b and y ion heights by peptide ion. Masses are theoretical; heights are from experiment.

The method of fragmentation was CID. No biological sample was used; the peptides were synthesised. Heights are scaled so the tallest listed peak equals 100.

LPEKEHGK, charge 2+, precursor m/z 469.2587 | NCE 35
147.1128,1% [y1]
204.1343,6% [y2]
211.1441,8% [b2]
340.1867,5% [b3]
341.1932,4% [y3]
364.1903,5% [y6^2]
412.7167,100% [y7^2]
470.2358,1% [y4]
597.3243,1% [b5]
598.3307,7% [y5]
727.3734,16% [y6]
734.3832,11% [b6]
791.4046,5% [b7]
824.4261,3% [y7]

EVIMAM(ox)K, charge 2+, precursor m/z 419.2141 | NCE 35
147.1128,4% [y1]
229.1183,10% [b2]
294.1482,23% [y2]
305.1586,36% [y5^2]
342.2024,2% [b3]
354.6928,1% [y6^2]
365.1853,82% [y3]
473.2428,1% [b4]
496.2258,100% [y4]
544.2800,1% [b5]
609.3099,31% [y5]
691.3154,2% [b6]

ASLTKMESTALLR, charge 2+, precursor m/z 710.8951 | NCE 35
272.1605,2% [b3]
288.2030,4% [y2]
373.2082,15% [b4]
381.1967,1% [b7^2]
395.2269,2% [y7^2]
401.2871,4% [y3]
472.3242,7% [y4]
475.2366,2% [b9^2]
501.3031,4% [b5]
510.7552,2% [b10^2]
524.7946,13% [y9^2]
567.2972,1% [b11^2]
573.3719,10% [y5]
575.3184,22% [y10^2]
631.8605,31% [y11^2]
632.3436,31% [b6]
660.4039,32% [y6]
675.3765,13% [y12^2]
761.3862,10% [b7]
789.4465,46% [y7]
848.4182,4% [b8]
920.4870,100% [y8]
949.4659,2% [b9]
1020.5031,2% [b10]
1048.5819,26% [y9]
1133.5870,2% [b11]
1149.6296,11% [y10]
1246.6711,4% [b12]
1262.7137,1% [y11]
1349.7457,1% [y12]

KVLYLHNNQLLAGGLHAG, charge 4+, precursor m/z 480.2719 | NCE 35
147.0764,1% [y2]
171.1310,1% [b3^2]
199.1133,1% [y4^2]
227.6241,1% [y5^2]
228.1707,1% [b2]
252.1585,1% [b6^3]
256.1348,5% [y6^2]
284.1353,2% [y3]
290.1728,1% [b7^3]
291.6534,16% [y7^2]
309.2047,1% [b5^2]
328.1871,1% [b8^3]
341.2547,1% [b3]
348.1954,8% [y8^2]
370.8733,5% [b9^3]
397.2194,4% [y4]
408.5680,31% [b10^3]
434.5618,3% [y13^3]
446.2627,65% [b11^3]
454.2408,10% [y5]
468.7667,3% [y10^2]
469.9417,60% [b12^3]
472.2565,11% [y14^3]
488.9489,7% [b13^3]
504.3181,1% [b4]
507.9561,4% [b14^3]
511.2623,36% [y6]
525.7881,1% [y11^2]
526.6110,2% [y15^3]
555.8063,38% [b9^2]
564.3057,1% [y16^3]
582.2994,49% [y7]
591.3370,4% [b16^3]
597.3284,5% [y17^3]
612.3484,100% [b10^2]
617.4021,1% [b5]
651.3391,1% [y13^2]
668.8904,60% [b11^2]
695.3835,10% [y8]
704.4090,10% [b12^2]
732.9197,2% [b13^2]
754.4610,1% [b6]
761.4304,1% [b14^2]
789.4128,1% [y15^2]
808.4676,1% [y9]
845.9548,1% [y16^2]
868.5040,1% [b7]
886.5020,1% [b16^2]
895.4890,1% [y17^2]
982.5469,1% [b8]

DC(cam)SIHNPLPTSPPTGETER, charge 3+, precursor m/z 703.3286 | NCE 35
276.0649,1% [b2]
296.1403,1% [y5^2]
304.1616,1% [y2]
363.0969,1% [b3]
364.1451,2% [b6^2]
395.1905,3% [y7^2]
405.2092,1% [y3]
412.6714,6% [b7^2]
443.7169,50% [y8^2]
469.2134,27% [b8^2]
476.1810,10% [b4]
487.2329,5% [y9^2]
517.7398,4% [b9^2]
534.2518,3% [y4]
537.7567,1% [y10^2]
568.2637,8% [b10^2]
586.2831,100% [y11^2]
591.2733,2% [y5]
611.7797,44% [b11^2]
613.2399,8% [b5]
642.8251,4% [y12^2]
660.3061,8% [b12^2]
691.3515,38% [y13^2]
692.3210,5% [y6]
727.2828,6% [b6]
748.3730,1% [y14^2]
759.3563,2% [b14^2]
789.3737,12% [y7]
816.9025,1% [y15^2]
824.3356,2% [b7]
852.3883,1% [b16^2]
873.4445,2% [y16^2]
886.4265,50% [y8]
902.9122,1% [b17^2]
916.9605,2% [y17^2]
937.4196,60% [b8]
973.4585,7% [y9]
996.9758,5% [y18^2]
1034.4724,2% [b9]
1074.5062,3% [y10]
1135.5200,3% [b10]
1171.5590,33% [y11]
1222.5521,11% [b11]
1495.7388,1% [y14]

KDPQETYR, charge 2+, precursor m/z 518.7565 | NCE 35
175.1190,9% [y1]
244.1292,12% [b2]
338.1823,5% [y2]
341.1819,4% [b3]
348.6692,3% [y5^2]
397.1956,35% [y6^2]
439.2299,9% [y3]
454.7090,28% [y7^2]
469.2405,13% [b4]
568.2725,13% [y4]
598.2831,11% [b5]
696.3311,12% [y5]
699.3308,8% [b6]
793.3839,100% [y6]
862.3941,4% [b7]
908.4108,29% [y7]

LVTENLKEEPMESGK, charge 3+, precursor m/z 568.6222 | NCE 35
204.1343,1% [y2]
210.6081,1% [y4^2]
213.1598,82% [b2]
276.1283,1% [y5^2]
291.1663,13% [y3]
314.2074,6% [b3]
324.6547,46% [y6^2]
389.1760,1% [y7^2]
399.7396,3% [b7^2]
420.2089,6% [y4]
443.2500,4% [b4]
453.6973,5% [y8^2]
464.2609,6% [b8^2]
517.7448,11% [y9^2]
528.7822,71% [b9^2]
551.2494,21% [y5]
557.2930,46% [b5]
574.2868,4% [y10^2]
577.3086,3% [b10^2]
631.3083,45% [y11^2]
642.8289,2% [b11^2]
648.3021,100% [y6]
670.3770,8% [b6]
695.8296,28% [y12^2]
707.3502,5% [b12^2]
746.3534,14% [y13^2]
777.3447,11% [y7]
779.3769,6% [b14^2]
795.8876,46% [y14^2]
798.4720,4% [b7]
906.3873,16% [y8]
927.5146,3% [b8]
1034.4823,1% [y9]
1056.5571,12% [b9]
1147.5664,1% [y10]
1153.6100,1% [b10]
1284.6504,1% [b11]
1390.6519,1% [y12]

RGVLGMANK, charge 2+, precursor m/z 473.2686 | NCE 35
147.1128,8% [y1]
213.6448,1% [b4^2]
214.1299,1% [b2]
261.1557,25% [y2]
307.6758,2% [b6^2]
313.1983,8% [b3]
317.1731,1% [y6^2]
332.1928,13% [y3]
343.1943,2% [b7^2]
395.2180,2% [y8^2]
426.2823,22% [b4]
463.2333,5% [y4]
483.3038,15% [b5]
520.2548,9% [y5]
614.3443,65% [b6]
633.3389,8% [y6]
685.3814,100% [b7]
732.4073,1% [y7]
789.4287,10% [y8]
799.4243,76% [b8]

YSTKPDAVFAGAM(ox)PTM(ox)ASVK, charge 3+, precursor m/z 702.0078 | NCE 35
202.6288,1% [y4^2]
246.1812,4% [y2]
251.1026,2% [b2]
276.1465,4% [y5^2]
289.1526,1% [b5^2]
333.2133,6% [y3]
352.1503,1% [b3]
375.1967,10% [y7^2]
382.1847,1% [b7^2]
404.2504,7% [y4]
448.7144,11% [y8^2]
480.2453,7% [b4]
484.2330,12% [y9^2]
505.2531,7% [b9^2]
512.7437,16% [y10^2]
540.7717,6% [b10^2]
548.2623,13% [y11^2]
551.2858,8% [y5]
569.2824,16% [b11^2]
577.2980,3% [b5]
604.8010,16% [b12^2]
621.7965,14% [y12^2]
652.3334,8% [y6]
671.3307,8% [y13^2]
678.3187,76% [b13^2]
692.3250,6% [b6]
749.3862,100% [y7]
763.3621,3% [b7]
764.3627,6% [y15^2]
777.3689,4% [b15^2]
812.8891,5% [y16^2]
850.8866,8% [b16^2]
862.4305,15% [b8]
886.4052,9% [b17^2]
896.4216,32% [y8]
927.4604,7% [y18^2]
929.9211,10% [b18^2]
967.4587,8% [y9]
979.4553,20% [b19^2]
1009.4989,12% [b9]
1024.4802,17% [y10]
1080.5360,18% [b10]
1095.5173,6% [y11]
1137.5575,7% [b11]
1208.5946,6% [b12]
1242.5857,2% [y12]
1355.6300,5% [b13]

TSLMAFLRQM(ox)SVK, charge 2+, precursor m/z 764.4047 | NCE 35
246.1812,12% [y2]
302.1711,35% [b3]
333.2133,36% [y3]
433.2115,17% [b4]
439.2498,4% [y7^2]
480.2487,24% [y4]
504.2487,25% [b5]
512.7841,17% [y8^2]
524.7841,15% [b9^2]
548.3026,29% [y9^2]
598.3018,27% [b10^2]
608.3073,34% [y5]
613.8228,35% [y10^2]
641.8177,27% [b11^2]
651.3171,36% [b6]
670.3649,91% [y11^2]
691.3520,24% [b12^2]
713.8809,33% [y12^2]
877.4924,73% [y7]
920.5023,98% [b8]
1024.5608,92% [y8]
1048.5608,48% [b9]
1095.5979,77% [y9]
1195.5962,46% [b10]
1226.6384,27% [y10]
1282.6283,32% [b11]
1339.7225,5% [y11]
1381.6967,100% [b12]

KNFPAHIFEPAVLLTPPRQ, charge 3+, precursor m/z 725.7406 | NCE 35
243.1452,1% [b2]
244.1368,1% [b4^2]
249.1452,1% [y4^2]
299.6690,1% [y5^2]
303.1775,1% [y2]
348.1848,1% [b6^2]
356.2110,1% [y6^2]
390.2136,1% [b3]
400.2303,1% [y3]
404.7269,2% [b7^2]
412.7531,1% [y7^2]
462.2873,1% [y8^2]
478.2610,1% [b8^2]
487.2664,1% [b4]
497.2831,55% [y4]
542.7823,6% [b9^2]
546.3322,2% [y10^2]
558.3035,1% [b5]
591.3087,1% [b10^2]
598.3307,37% [y5]
610.8535,1% [y11^2]
626.8273,4% [b11^2]
676.3615,31% [b12^2]
684.3877,2% [y12^2]
695.3624,3% [b6]
711.4148,18% [y6]
732.9036,9% [b13^2]
740.9297,1% [y13^2]
789.4456,65% [b14^2]
808.4464,2% [b7]
809.4592,1% [y14^2]
824.4988,10% [y7]
839.9694,100% [b15^2]
844.9778,1% [y15^2]
888.4958,1% [b16^2]
893.5042,2% [y16^2]
923.5673,2% [y8]
955.5148,2% [b8]
967.0383,1% [y17^2]
994.6044,1% [y9]
1015.0728,3% [b18^2]
1024.0598,5% [y18^2]
1084.5575,5% [b9]
1091.6571,3% [y10]
1181.6102,1% [b10]
1220.6997,1% [y11]
1252.6473,1% [b11]
1351.7157,1% [b12]
1367.7682,1% [y12]
1464.7998,1% [b13]
1577.8839,1% [b14]
1678.9315,1% [b15]